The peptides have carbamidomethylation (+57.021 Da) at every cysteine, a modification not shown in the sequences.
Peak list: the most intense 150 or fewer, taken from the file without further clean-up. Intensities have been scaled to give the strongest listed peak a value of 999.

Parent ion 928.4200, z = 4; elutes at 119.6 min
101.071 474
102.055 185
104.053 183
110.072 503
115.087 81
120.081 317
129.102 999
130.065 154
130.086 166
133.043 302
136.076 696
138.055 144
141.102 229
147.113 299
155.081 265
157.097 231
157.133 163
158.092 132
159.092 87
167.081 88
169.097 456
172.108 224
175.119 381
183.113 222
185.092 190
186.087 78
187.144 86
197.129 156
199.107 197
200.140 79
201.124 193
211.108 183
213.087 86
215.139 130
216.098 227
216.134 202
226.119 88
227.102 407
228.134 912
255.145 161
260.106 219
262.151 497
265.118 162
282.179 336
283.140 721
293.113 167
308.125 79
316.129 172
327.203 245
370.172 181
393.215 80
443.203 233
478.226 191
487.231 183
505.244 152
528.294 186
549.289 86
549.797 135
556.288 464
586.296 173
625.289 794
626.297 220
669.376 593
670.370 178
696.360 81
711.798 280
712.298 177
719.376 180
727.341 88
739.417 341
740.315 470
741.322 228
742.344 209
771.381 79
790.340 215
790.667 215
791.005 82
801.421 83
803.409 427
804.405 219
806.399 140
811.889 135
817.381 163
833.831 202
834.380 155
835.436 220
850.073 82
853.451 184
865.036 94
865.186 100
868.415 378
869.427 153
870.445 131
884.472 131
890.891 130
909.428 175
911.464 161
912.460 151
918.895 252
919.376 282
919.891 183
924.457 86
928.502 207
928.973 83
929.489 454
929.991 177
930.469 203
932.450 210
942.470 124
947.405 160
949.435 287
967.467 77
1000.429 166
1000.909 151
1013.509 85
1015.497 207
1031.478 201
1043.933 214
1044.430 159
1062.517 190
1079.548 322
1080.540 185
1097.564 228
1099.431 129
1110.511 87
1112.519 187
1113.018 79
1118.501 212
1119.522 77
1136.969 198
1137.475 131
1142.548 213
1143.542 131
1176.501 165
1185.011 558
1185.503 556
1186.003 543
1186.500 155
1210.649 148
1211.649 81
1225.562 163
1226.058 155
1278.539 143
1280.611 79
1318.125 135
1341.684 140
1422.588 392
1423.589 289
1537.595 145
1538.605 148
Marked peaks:
175.119 → y1
262.151 → y2
478.226 → y4
625.289 → y5
740.315 → y6
868.415 → y7
1031.478 → y8
1118.501 → y9
1278.539 → y10
1422.588 → y12
711.798 → y12 2+
1537.595 → y13
833.831 → y14 2+
918.895 → y16 2+
1000.429 → y17 2+
1043.933 → y18 2+
1185.011 → y21 2+
790.340 → y21 3+
228.134 → b2
327.203 → b3
487.231 → b4
586.296 → b5
801.421 → b7
1097.564 → b10
549.289 → b10 2+
1210.649 → b11
1341.684 → b12
158.092 → y1-NH3
1099.431 → y19-NH3 2+
1176.501 → y21-NH3 2+
211.108 → b2-NH3
911.464 → b8-H2O
1079.548 → b10-H2O
803.409 → b15-H2O 2+
1013.509 → b19-H2O 2+
200.140 → a2
282.179 → int PAI
283.140 → int PGQ
308.125 → int SYG
370.172 → int PGQS
101.071 → immonium Q
102.055 → immonium E
104.053 → immonium M
120.081 → immonium F
133.043 → immonium C(cam)
136.076 → immonium Y
626.297 → y5 iso1
712.298 → y12 2+ iso1
741.322 → y6 iso1
912.460 → b8-H2O iso1
1044.430 → y18 2+ iso1
1185.503 → y21 2+ iso1
1186.003 → y21 2+ iso2
1186.500 → y21 2+ iso3
1211.649 → b11 iso1
1423.589 → y12 iso1
1538.605 → y13 iso1
Proposed sequence: LNVCVSKQPAIMPGQSYGLEDGSCSYKDFSESR picked at isotope +1
Match confidence: possible, 45%
Next best: LNVCVSKQPAIMPGQ(deam)SYGLEDGSCSYKDFSESR [unlikely, 35%]; LNVCVSKQ(deam)PAIMPGQSYGLEDGSCSYKDFSESR [unlikely, 5%]
Taxon: Homo sapiens
Neutral mass: 3709.651 Da (M+1 peak)

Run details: The biological material was derived from Homo sapiens. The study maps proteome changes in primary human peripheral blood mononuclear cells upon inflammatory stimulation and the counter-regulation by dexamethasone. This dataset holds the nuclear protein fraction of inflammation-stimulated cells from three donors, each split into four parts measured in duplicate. The sample: material: peripheral blood mononuclear cells; treatment: inflammatory stimulation; extract: nuclear proteins; method: Q Exactive LC-MS/MS. The peptides come from proteins digested with trypsin. Peptides were fragmented with HCD.